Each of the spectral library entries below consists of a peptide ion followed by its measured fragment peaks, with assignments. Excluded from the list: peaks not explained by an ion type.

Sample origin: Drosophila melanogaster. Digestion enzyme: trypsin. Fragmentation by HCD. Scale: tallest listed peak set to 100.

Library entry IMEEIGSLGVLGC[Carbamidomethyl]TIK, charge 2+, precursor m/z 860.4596
(104.054, 5) M immonium
(147.114, 5) y1
(217.138, 41) a2
(243.135, 5) int(EI)
(245.133, 28) b2
(259.094, 20) int(EE)
(261.091, 15) int(ME)
(354.167, 5) int(EEI-H2O)
(361.246, 5) y3
(372.178, 10) int(EEI)
(374.176, 18) b3
(390.134, 26) int(MEE)
(475.225, 10) a4
(503.219, 33) b4
(521.277, 8) y4
(578.299, 31) y5
(616.304, 4) b5
(691.385, 30) y6
(742.347, 5) b7-H2O
(790.453, 9) y7
(847.475, 61) y8
(960.560, 19) y9
(1047.591, 22) y10
(1086.603, 5) y11-H2O
(1104.613, 100) y11
(1217.698, 29) y12
(1346.741, 10) y13
(1475.785, 10) y14
Posterior probability: 99%